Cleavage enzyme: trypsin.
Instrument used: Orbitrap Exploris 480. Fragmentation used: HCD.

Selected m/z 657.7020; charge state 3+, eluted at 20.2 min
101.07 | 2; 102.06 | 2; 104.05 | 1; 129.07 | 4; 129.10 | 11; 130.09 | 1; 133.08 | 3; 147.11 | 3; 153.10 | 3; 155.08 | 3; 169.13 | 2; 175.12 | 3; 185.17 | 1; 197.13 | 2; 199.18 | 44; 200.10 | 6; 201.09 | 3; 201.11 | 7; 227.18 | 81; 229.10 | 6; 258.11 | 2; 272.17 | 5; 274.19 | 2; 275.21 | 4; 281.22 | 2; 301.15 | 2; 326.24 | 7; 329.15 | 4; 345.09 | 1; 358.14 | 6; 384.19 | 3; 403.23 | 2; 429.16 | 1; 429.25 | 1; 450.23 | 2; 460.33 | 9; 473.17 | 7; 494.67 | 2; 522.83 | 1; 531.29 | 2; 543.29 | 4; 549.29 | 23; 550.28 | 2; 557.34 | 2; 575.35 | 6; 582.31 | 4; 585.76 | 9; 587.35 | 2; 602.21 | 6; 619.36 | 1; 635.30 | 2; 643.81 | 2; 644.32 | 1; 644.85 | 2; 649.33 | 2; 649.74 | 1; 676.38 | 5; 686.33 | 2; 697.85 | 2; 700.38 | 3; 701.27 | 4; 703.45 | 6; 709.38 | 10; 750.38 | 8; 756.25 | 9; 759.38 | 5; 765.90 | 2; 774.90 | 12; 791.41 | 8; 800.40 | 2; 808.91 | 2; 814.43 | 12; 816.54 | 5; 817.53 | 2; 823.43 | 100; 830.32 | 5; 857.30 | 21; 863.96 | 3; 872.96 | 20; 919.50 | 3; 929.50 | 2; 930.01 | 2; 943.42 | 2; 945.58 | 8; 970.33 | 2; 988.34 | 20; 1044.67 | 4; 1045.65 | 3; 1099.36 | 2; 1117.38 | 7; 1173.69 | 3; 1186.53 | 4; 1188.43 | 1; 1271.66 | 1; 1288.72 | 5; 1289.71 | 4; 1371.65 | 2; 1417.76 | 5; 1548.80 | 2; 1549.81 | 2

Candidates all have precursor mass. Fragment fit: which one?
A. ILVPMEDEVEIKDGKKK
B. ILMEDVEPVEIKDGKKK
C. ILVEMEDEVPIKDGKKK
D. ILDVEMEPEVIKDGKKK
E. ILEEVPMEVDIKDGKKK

A, namely ILVPMEDEVEIKDGKKK.

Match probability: 99%
Peak labels: immonium E at 102.06, immonium M at 104.05, y1-H2O at 129.10, y1-NH3 at 130.09, y1 at 147.11, internal-VP-CO at 169.13, internal-VP at 197.13, a2 at 199.18, internal-PM-CO at 201.11, b2 at 227.18, internal-PM at 229.10, y2 at 275.21, internal-KDG at 301.15, b3 at 326.24, internal-PME at 358.14, internal-KDGK at 429.25, y4 at 460.33, internal-PMED at 473.17, y9++ at 522.83, y14+++ at 549.29, y5-H2O at 557.34, y5 at 575.35, y15+++ at 582.31, y10++ at 587.35, internal-PMEDE at 602.21, y12-H2O++ at 700.38, y6 at 703.45, y12++ at 709.38, y13-H2O++ at 765.90, y13++ at 774.90, y14-H2O++ at 814.43, y7 at 816.54, y14++ at 823.43, y15-H2O++ at 863.96, y15++ at 872.96, y16++ at 929.50, y8 at 945.58, y10 at 1173.69, y11 at 1288.72, y12 at 1417.76, y13 at 1548.80, y13 13C at 1549.81